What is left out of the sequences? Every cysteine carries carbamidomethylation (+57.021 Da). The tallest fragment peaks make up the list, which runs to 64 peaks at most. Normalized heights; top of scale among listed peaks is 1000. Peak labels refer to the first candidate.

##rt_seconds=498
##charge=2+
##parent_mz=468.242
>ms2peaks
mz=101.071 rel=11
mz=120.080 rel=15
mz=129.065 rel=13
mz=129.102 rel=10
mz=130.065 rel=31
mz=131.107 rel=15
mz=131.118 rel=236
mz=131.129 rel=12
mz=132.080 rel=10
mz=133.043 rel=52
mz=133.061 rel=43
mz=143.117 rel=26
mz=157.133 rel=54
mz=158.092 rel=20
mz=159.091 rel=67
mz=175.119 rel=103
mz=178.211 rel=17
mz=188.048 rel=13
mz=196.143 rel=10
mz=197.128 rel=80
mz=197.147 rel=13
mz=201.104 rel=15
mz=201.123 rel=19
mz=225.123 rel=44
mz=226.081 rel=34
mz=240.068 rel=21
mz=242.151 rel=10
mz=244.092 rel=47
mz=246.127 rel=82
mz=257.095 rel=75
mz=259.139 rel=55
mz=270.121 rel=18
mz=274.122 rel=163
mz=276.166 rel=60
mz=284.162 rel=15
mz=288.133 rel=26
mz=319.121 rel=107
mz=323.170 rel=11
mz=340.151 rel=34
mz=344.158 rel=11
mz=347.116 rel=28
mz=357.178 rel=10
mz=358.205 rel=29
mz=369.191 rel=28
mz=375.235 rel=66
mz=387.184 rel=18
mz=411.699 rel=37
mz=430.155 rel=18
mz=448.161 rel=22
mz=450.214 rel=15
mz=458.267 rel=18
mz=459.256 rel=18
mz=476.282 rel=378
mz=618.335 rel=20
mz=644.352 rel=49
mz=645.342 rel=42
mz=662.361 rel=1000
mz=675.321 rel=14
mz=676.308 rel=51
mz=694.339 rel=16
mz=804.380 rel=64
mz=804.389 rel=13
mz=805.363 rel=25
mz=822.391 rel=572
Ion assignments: 662.361 y5, 822.391 y6, 476.282 y4, 274.122 b2, 319.121 int CW-28, 175.119 y1, 246.127 a2, 159.091 immonium W, 375.235 y3, 804.380 y6-18, 276.166 y2, 259.139 y2-17, 133.043 immonium C(cam), 644.352 y5-18, 411.699 y6^2+, 358.205 y3-17, 347.116 int CW, 288.133 int WT, 805.363 y6-17, 448.161 int CWT, 158.092 y1-17, 201.123 int TV, 458.267 y4-18, 270.121 int WT-18, 459.256 y4-17, 430.155 int CWT-18, 323.170 y5-17^2+
Best candidate: ICWTVTR (0.99)
PTMs: only the fixed ones
Precursor neutral mass: 934.469 Da
Stretches of unproven order: none

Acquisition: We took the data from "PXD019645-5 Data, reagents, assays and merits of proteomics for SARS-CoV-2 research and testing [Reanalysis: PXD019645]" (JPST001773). Cleaved with trypsin. Analysis was carried out on Orbitrap Fusion Lumos.